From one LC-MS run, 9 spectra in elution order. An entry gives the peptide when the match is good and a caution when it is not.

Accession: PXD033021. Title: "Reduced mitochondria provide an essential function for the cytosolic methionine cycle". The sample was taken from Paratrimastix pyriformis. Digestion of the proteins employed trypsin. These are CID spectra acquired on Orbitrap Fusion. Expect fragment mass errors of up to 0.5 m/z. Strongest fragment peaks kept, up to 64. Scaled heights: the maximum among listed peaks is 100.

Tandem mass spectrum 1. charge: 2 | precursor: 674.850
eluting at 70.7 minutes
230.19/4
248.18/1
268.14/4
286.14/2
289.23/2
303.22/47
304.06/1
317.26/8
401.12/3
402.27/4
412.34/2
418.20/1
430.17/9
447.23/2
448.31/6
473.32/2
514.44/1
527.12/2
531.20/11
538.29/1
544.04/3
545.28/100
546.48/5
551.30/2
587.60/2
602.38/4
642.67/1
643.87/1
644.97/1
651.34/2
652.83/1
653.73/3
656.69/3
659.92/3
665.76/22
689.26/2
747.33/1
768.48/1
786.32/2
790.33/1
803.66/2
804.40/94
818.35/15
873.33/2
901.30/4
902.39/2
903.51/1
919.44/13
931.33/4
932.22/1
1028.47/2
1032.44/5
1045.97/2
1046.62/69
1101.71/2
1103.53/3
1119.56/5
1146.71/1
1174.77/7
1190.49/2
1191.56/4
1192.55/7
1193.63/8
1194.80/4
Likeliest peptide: (tmt)-SLN(deam)GSELDGAR, probability 0.99
Assignments:
b3 545.28
y8 804.40
b8 1046.62
y3 303.22
prec-H2O^2 665.76
b6 818.35
y9 919.44
y5 531.20
b2 430.17
b1 317.26
b10 1174.77
y10 1032.44
b7 931.33
b4 602.38
a2 402.27
y9-H2O 901.30
b9 1103.53
y4-NH3 401.12
y3-NH3 286.14
b8-H2O 1028.47
y8-H2O 786.32
a1 289.23
b7 iso1 932.22

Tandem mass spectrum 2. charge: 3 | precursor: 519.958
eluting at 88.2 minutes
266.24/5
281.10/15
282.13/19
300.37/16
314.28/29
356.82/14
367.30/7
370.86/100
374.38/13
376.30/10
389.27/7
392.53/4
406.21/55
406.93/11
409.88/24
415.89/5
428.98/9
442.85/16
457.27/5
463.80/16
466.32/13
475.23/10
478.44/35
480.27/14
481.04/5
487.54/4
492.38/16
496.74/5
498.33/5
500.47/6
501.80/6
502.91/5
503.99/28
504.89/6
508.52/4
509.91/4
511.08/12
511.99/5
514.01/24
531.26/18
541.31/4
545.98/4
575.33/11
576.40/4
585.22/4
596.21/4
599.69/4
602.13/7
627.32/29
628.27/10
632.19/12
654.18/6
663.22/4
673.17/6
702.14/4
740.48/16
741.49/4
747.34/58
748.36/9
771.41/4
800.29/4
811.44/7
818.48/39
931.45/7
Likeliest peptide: (tmt)-HLFLAN(deam)GGELTR, probability 0.99
Assignments:
b4^2 370.86
y7 747.34
b5^2 406.21
y8 818.48
b3^2 314.28
b3 627.32
y8^2 409.88
prec-H2O^3 514.01
b6^2 463.80
b4 740.48
b7^2 492.38
b2 480.27
y9^2 466.32
y7^2 374.38
y6 632.19
y5 575.33
b3 iso1 628.27
y7 iso1 748.36
b1 367.30
y9 931.45
y3 389.27
b5 811.44
b4 iso1 741.49
y11^2 596.21
y5 iso1 576.40

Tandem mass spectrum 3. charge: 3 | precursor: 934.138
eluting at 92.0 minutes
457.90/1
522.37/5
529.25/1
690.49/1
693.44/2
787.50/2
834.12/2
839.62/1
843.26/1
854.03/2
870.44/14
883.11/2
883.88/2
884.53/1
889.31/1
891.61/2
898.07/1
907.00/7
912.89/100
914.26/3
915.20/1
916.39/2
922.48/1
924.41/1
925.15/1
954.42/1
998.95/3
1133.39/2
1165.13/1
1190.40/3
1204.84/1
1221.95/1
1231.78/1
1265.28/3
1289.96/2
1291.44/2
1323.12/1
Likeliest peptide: (tmt)-Q(deam)LGM(ox)ETLPGLEVQDEQQETRPR, probability 0.35; else (tmt)-QLGM(ox)ETLPGLEVQ(deam)DEQQETRPR, probability 0.25; else (tmt)-QLGM(ox)ETLPGLEVQDEQQ(deam)ETRPR, probability 0.10; else (tmt)-QLGM(ox)ETLPGLEVQDEQ(deam)QETRPR, probability 0.05
Assignments (top candidate):
b14-H2O^2 870.44
y8^2 522.37
b20^2 1265.28
y7 914.26
b5-H2O 787.50
y7 iso1 915.20

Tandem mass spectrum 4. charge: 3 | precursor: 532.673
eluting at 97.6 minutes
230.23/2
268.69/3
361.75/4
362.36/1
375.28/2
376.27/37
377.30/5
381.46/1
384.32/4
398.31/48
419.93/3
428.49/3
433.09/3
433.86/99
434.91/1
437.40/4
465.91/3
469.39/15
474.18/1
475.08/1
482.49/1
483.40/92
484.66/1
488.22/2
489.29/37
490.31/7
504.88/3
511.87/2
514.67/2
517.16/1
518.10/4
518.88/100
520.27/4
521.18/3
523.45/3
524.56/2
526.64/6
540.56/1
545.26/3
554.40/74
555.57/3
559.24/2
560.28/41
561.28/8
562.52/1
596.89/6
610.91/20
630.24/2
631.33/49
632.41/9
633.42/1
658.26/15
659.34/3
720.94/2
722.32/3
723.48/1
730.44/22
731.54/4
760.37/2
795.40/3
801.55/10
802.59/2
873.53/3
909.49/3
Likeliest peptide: (tmt)-PFALHAVAAIK(tmt), probability 0.99
Assignments:
b8^2 518.88
b6^2 433.86
b7^2 483.40
b9^2 554.40
y4 631.33
b5^2 398.31
y3 560.28
y1 376.27
y2 489.29
y5 730.44
b10^2 610.91
b4 658.26
y6 801.55
y4 iso1 632.41
y3 iso1 561.28
y2 iso1 490.31
y1 iso1 377.30
y5 iso1 731.54
b4 iso1 659.34
b3 545.26
b5 795.40
y6 iso1 802.59

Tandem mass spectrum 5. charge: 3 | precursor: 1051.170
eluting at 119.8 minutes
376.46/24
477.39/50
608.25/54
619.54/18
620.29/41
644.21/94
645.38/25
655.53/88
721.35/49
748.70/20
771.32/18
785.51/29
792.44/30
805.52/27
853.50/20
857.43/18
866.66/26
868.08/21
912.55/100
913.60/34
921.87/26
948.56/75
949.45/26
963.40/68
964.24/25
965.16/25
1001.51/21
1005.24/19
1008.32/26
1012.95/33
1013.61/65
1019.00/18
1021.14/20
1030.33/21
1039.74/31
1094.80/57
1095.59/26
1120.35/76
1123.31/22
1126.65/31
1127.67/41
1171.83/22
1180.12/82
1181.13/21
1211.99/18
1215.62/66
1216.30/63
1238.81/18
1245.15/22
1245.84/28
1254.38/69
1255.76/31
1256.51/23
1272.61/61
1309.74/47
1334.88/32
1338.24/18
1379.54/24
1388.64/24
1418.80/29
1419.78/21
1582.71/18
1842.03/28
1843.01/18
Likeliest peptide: (tmt)-ELGDMHPDNAPYYYEYGN(deam)ALMTK(tmt), probability 0.55; else (tmt)-ELGDMHPDNAPYYYEYGNALMTK(tmt) via the M+1 peak, probability 0.25; else (tmt)-ELGDMHPDN(deam)APYYYEYGNALMTK(tmt), probability 0.05
Assignments (top candidate):
b6 912.55
b4 644.21
b10^2 655.53
y17^2 1120.35
b14^2 948.56
y19^2 1254.38
b19^2 1216.30
b20^2 1272.61
b16^2 1094.80
y3 608.25
y2 477.39
y4 721.35
b10 1309.74
y8 1127.67
b9^2 620.29
b6 iso1 913.60
b15^2 1012.95
y5 792.44
b12^2 785.51
y19-H2O^2 1245.84
y13^2 921.87
b4 iso1 645.38
y1 376.46
y9 1256.51
b18-H2O^2 1171.83
b17^2 1123.31
y11 1582.71
b21^2 1338.24
b9 or y9-H2O 1238.81

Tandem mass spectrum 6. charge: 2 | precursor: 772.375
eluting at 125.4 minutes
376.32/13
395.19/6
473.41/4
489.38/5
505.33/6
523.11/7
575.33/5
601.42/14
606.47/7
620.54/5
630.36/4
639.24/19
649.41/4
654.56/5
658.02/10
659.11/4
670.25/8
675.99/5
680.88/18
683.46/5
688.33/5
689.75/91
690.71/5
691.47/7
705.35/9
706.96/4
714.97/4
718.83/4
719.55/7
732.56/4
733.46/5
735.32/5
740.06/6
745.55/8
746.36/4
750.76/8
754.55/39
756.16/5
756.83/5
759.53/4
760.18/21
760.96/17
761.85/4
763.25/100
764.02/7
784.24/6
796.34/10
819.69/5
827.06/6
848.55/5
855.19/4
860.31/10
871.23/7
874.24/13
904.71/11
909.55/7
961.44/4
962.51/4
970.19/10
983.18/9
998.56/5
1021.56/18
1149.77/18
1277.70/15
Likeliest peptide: (tmt)-AC(cam)DLANFQQTF, probability 0.99
Assignments:
prec-H2O^2 763.25
b4 689.75
b7 1021.56
b8 1149.77
b9 1277.70
b6 874.24
y5 670.25
y4 523.11
y3 395.19
y4-H2O 505.33
b4 iso1 690.71

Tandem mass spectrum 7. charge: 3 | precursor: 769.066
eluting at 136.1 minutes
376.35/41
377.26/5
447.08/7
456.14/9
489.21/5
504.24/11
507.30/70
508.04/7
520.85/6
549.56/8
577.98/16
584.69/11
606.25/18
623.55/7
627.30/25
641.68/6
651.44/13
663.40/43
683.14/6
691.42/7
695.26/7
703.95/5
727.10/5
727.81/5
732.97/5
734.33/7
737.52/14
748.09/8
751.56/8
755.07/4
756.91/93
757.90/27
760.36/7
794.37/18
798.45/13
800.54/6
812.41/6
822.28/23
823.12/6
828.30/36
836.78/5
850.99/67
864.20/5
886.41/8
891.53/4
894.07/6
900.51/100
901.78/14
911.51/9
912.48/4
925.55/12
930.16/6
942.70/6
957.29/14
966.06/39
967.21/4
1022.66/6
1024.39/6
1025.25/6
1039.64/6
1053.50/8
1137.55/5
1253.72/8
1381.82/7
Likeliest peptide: (tmt)-SLGDPIEVGAIC(cam)NVFGGQSR, probability 0.90
Assignments:
b14^2 828.30
b6-H2O 794.37
b15^2 901.78
y6 651.44
y5 504.24
b10^2 584.69
y4 447.08
y9 1024.39
y13^2 683.14
b6 812.41
y10 1137.55

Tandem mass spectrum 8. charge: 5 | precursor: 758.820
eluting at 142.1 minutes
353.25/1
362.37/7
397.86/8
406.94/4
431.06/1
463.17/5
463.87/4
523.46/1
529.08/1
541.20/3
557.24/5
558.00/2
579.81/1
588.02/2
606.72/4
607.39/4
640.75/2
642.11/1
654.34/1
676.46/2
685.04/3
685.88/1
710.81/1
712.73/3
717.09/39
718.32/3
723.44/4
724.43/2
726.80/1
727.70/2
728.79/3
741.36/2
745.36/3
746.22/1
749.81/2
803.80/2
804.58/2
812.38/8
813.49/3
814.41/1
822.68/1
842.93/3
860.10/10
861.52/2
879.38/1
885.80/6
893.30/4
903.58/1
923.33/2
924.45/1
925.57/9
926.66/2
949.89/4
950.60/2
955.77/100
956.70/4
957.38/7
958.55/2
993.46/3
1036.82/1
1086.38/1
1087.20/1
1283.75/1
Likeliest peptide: (tmt)-LPTISALPLEDNLMEWHC(cam)NLVGPEK(tmt)PK(tmt) via the M+1 peak, probability 0.85
Assignments:
y20^3 955.77
b7 925.57
b6 812.38
b5-H2O 723.44
b3 541.20
b5-H2O iso1 724.43
b7 iso1 926.66

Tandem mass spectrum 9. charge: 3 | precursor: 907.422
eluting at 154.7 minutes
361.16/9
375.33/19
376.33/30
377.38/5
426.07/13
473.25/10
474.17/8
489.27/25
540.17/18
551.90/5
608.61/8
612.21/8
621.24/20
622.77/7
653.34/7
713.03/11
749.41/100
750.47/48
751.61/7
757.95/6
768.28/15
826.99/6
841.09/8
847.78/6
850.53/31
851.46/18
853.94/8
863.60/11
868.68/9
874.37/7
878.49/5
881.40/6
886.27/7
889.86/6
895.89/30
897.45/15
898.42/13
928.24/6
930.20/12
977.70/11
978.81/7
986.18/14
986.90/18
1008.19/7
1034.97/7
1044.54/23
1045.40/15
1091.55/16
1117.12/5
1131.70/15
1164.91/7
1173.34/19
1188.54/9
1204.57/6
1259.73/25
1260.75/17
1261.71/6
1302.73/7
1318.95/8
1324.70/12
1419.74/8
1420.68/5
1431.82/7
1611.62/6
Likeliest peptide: (tmt)-MPYFEFSGAC(cam)GGC(triox)GETPYLK(tmt), probability 0.80
Assignments:
y4 749.41
y4 iso1 750.47
y5 850.53
y1 376.33
y2 489.27
b9 1259.73
b6 1044.54
b3 621.24
b19^2 1173.34
y4^2 375.33
y5 iso1 851.46
b9 iso1 1260.75
b5 897.45
b4 768.28
b6 iso1 1045.40
b7 1131.70
y5^2 426.07
b1 361.16
b8 1188.54
b10 1419.74
b17^2 1034.97
y9^2 622.77
y12-H2O^2 757.95
b10 iso1 1420.68
y1 iso1 377.38